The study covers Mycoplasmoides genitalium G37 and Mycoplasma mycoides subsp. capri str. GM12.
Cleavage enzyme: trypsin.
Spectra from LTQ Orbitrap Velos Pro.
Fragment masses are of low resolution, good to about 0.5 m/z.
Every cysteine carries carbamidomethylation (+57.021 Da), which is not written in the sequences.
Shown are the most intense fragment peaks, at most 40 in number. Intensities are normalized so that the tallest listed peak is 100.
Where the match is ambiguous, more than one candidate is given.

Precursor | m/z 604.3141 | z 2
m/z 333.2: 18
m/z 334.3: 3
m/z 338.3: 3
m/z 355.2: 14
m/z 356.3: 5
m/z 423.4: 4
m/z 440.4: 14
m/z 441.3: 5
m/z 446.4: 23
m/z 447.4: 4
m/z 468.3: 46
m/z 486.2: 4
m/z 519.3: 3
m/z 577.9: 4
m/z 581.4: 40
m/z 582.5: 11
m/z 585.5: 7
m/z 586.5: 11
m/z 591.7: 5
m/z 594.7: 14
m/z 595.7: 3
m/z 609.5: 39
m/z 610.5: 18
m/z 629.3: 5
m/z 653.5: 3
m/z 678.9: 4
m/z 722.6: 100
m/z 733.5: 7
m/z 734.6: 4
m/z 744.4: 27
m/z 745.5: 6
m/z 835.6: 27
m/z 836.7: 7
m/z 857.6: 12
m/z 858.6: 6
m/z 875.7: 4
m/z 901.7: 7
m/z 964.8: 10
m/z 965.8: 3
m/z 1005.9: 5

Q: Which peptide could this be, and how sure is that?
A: ENEILYLGEK
Estimated confidence: 99%

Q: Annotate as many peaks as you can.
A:
y3+ 333.2
b3-H2O+ 355.2
y4+ 446.4
y4+ iso1 447.4
b4-H2O+ 468.3
b4+ 486.2
b5-H2O+ 581.4
b5-H2O+ iso1 582.5
y5+ 609.5
y5+ iso1 610.5
y6+ 722.6
b6-H2O+ 744.4
y7+ 835.6
y7+ iso1 836.7
b7-H2O+ 857.6
y8+ 964.8
y8+ iso1 965.8

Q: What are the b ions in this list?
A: b4.

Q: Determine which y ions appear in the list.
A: y3, y4, y5, y6, y7 and y8.